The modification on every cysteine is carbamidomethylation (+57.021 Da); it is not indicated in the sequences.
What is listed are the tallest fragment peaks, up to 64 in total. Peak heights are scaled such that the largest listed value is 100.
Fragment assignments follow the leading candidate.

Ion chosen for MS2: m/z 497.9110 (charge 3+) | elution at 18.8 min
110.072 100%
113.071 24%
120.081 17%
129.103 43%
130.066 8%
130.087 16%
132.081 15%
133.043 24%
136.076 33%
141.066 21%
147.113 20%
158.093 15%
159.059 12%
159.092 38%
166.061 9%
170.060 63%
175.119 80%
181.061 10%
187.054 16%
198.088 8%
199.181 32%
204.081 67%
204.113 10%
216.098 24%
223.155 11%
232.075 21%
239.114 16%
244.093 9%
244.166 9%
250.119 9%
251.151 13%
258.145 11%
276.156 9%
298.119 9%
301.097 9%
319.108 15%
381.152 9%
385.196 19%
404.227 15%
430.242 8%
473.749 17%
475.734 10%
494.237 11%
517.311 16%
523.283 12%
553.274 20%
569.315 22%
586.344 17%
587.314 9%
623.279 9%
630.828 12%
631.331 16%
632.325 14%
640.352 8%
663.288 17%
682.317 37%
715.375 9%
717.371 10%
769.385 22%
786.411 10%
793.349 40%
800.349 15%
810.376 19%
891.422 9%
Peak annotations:
175.119	y1 +R
586.344	y5
473.749	y9++
523.283	y10++ +V
587.314	y11++ +Q
630.828	y12++ +S
232.075	b2 +CA
319.108	b3 +S
158.093	y1-NH3
569.315	y5-NH3
640.352	y6-NH3
301.097	b3-H2O
133.043	a1
204.081	a2
631.331	y12++ isotope
Candidate: CASQVGMTAPGTRR (probable)
Modified residues: only the fixed ones
Formula: C58H102N22O20S2
Monoisotopic mass: 1490.7082 Da
Precursor mass error: +2.0 ppm
Bonds covered: 6 of 13
Protein: Calponin-2 (Cnn2, Q08093)
Position in protein: 215-228
Measured neutral mass: 1490.711 Da

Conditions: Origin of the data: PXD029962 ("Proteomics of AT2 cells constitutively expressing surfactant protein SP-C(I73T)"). Biological source: Mus musculus. Sample conditions: strain: C57BL/6J; material: isolated lung alveolar type 2 cells; genotype: Sftpc I73T knock-in (I73T/CreERT). Digestion of the proteins employed trypsin. Instrument: Q Exactive HF (fragmentation by HCD).